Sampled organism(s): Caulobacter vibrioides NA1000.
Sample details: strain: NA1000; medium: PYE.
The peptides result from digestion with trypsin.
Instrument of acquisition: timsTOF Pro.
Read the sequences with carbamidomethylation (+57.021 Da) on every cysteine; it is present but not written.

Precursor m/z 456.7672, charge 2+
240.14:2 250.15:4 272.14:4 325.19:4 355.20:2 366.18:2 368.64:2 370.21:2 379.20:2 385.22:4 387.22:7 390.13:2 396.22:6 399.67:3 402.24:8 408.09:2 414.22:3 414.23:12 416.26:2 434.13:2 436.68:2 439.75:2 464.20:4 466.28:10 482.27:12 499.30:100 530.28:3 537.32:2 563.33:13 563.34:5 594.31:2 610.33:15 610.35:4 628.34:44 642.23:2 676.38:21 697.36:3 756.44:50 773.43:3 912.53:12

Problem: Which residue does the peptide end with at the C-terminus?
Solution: Arginine [R].

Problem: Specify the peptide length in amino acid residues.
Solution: Residue count: 8.

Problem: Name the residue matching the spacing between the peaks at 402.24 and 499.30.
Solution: Spacing 97.06 -> proline (P), residue mass 97.05.

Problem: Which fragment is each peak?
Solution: y4++ = 250.15 | y2-NH3 = 272.14 | int KEP = 355.20 | y6-NH3++ = 370.21 | y3-NH3 = 385.22 | b4-H2O = 396.22 | y3 = 402.24 | b4 = 414.23 | y4-NH3 = 482.27 | y4 = 499.30 | y5-H2O = 610.33 | y5 = 628.34 | y6 = 756.44 | precursor = 912.53

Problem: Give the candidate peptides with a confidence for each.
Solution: GVKEPLNR, probability 99%